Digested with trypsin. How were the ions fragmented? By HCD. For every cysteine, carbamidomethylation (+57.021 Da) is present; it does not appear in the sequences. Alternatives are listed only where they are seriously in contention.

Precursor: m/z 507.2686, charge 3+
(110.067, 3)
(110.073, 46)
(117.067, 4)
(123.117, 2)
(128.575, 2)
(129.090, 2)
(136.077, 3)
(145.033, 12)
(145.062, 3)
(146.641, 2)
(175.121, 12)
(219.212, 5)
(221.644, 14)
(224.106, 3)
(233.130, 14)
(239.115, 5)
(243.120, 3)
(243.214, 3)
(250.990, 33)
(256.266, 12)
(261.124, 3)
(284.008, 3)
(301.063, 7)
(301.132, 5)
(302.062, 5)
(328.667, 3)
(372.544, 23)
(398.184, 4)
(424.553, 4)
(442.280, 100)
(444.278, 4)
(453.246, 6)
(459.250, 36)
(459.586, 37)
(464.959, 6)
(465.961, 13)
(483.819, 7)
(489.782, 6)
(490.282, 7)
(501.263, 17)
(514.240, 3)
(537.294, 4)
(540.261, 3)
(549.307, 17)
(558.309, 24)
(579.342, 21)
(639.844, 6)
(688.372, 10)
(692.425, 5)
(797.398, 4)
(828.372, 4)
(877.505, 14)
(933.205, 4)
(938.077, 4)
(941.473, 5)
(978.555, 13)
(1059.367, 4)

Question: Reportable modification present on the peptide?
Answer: Modifications to report: none.

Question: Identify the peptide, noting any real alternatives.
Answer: GSPYHTGQLHPAVR (confident)

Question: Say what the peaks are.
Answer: 110.073 imm. H, 117.067 a2, 136.077 imm. Y, 145.062 b2, 175.121 y1, 221.644 y4++, 224.106 b3-H2O, 233.130 int. PY-CO, 239.115 int. HT, 261.124 int. PY, 301.132 int. YH, 398.184 int. PYH, 442.280 y4, 459.250 y12+++, 459.586 y12+++ M+1, 489.782 y9++, 490.282 y9++ M+1, 501.263 precursor-H2O+++, 549.307 y10-H2O++, 558.309 y10++, 579.342 y5, 639.844 y11++, 688.372 y12++, 692.425 y6, 828.372 b8, 877.505 y8, 978.555 y9